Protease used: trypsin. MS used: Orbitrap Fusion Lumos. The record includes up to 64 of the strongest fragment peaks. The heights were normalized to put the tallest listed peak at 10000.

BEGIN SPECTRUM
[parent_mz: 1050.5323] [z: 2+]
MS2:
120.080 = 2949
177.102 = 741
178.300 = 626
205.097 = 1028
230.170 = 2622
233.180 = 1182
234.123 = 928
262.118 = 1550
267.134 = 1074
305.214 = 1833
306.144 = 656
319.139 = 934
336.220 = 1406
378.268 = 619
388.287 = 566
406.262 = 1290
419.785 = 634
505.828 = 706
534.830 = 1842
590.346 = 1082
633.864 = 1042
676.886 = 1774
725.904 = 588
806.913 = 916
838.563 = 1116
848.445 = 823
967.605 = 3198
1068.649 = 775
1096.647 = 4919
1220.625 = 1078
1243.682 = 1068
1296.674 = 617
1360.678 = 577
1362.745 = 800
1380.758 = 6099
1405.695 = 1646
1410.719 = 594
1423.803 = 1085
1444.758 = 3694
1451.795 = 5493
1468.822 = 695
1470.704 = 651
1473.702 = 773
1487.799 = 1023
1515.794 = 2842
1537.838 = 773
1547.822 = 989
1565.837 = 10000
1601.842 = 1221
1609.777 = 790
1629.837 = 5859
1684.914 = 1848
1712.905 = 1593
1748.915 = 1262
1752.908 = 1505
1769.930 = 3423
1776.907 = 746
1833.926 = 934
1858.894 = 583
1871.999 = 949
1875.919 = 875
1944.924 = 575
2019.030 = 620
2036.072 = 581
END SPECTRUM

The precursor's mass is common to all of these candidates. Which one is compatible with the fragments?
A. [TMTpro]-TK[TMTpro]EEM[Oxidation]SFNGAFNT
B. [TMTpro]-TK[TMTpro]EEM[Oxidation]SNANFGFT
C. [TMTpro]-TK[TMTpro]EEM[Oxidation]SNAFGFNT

Answer: B

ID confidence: 99%
Fragment ions: 1565.837 [b9-CH4SO], 1380.758 [b7-CH4SO], 1629.837 [b9], 1451.795 [b8-CH4SO], 1096.647 [b4], 1444.758 [b7], 1769.930 [b11-CH4SO], 967.605 [b3], 120.080 [immonium F], 1515.794 [b8], 305.214 [cleaved tag], 1712.905 [b10-CH4SO], 406.262 [b1], 1748.915 [a10], 1601.842 [a9], 838.563 [b2], 267.134 [y2], 1243.682 [b5], 1487.799 [a8], 319.139 [int. NFG], 1833.926 [b11], 806.913 [b9-NH3++], 1068.649 [a4], 1776.907 [b10], 306.144 [y3-H2O], 378.268 [a1]